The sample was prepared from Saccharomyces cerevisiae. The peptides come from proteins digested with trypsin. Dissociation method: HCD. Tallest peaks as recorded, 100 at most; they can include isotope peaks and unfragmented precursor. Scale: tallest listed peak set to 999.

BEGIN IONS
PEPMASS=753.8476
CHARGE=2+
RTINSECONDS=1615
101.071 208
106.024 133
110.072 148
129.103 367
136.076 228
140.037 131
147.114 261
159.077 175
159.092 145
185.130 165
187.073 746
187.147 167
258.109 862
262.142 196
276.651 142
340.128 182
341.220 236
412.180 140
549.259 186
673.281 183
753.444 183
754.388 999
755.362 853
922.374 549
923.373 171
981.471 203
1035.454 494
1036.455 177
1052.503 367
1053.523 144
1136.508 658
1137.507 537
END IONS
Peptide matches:
- GEALTIDEETGEDK - confident
Modified residues: none; Elemental formula: C61H99N15O29; Mass error: +4.9 ppm; Cleavage: one end was not made by the enzyme; Order not fixed by the main ion series: G1-E2, D7-E9, T10-E12
Annotated peaks:
129.10  y1-H2O
147.11  y1
159.08  a2
185.13  int. AL
187.07  b2
258.11  b3
262.14  y2
549.26  y5
922.37  y8
923.37  y8 M+1
1035.45  y9
1036.46  y9 M+1
1136.51  y10
1137.51  y10 M+1